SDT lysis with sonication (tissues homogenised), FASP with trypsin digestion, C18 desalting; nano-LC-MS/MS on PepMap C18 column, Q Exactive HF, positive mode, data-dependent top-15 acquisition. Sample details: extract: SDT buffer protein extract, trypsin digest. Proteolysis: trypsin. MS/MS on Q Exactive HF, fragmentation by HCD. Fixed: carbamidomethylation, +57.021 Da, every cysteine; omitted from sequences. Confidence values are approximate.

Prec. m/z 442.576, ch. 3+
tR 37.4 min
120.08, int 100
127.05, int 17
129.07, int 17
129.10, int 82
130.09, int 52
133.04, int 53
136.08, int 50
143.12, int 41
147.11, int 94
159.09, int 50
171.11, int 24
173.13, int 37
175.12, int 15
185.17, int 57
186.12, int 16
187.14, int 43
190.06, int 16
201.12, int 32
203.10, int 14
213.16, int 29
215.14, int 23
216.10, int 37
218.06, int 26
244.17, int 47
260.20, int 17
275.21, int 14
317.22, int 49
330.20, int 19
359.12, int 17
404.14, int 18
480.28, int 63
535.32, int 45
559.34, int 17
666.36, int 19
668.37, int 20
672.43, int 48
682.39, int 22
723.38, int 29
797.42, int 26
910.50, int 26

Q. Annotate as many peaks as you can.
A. [(147.11, "y1"), (275.21, "y2"), (535.32, "y4"), (682.39, "y5"), (797.42, "y6"), (910.50, "y7"), (216.10, "b2"), (129.10, "y1-H2O"), (130.09, "y1-NH3"), (120.08, "F immonium"), (136.08, "Y immonium")]

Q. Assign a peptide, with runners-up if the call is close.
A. TNVTLDFPYKK
Confidence: almost certain

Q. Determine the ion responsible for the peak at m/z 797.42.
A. The ion observed at m/z 797.42 is y6. It represents the last 6 residues (DFPYKK), charge 1+.

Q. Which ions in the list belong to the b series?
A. b2.

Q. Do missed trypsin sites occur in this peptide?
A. It contains 1, located after K10.